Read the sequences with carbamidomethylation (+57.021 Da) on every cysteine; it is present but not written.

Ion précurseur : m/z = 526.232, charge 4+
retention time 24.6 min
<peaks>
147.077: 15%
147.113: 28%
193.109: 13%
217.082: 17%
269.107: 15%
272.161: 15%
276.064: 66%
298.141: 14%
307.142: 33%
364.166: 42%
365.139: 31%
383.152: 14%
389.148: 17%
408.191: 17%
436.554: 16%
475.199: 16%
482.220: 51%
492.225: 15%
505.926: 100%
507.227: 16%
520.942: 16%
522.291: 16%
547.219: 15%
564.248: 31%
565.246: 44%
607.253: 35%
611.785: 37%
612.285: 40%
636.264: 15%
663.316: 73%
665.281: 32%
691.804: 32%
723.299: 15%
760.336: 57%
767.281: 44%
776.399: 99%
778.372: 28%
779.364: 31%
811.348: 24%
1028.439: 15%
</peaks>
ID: HMNVTHSRMQICDQCGK (confidence 0.90)
Mods: only the fixed ones
Explained intensity: 41%
Bonds covered: 11 of 16
Taxon: Homo sapiens
Peak annotations: {"y1": 147.11, "y3": 364.17, "y4": 492.23, "y5": 607.25, "y6": 767.28, "y11^2": 691.80, "y12^2": 760.34, "y12^3": 507.23, "b2": 269.11, "b3": 383.15, "b4": 482.22, "b10^2": 611.79, "b10^3": 408.19, "y4-17": 475.20, "b3-18": 365.14, "int(ICD)": 389.15, "b10^2 isotope": 612.29}

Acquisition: Species: Homo sapiens. Sample details: strain: U2OS; treatment: hydroxyurea; time: 24 h; extract: His10-SUMO-2 conjugate purification (denaturing). Protein cleavage by trypsin. Fragmentation type: HCD.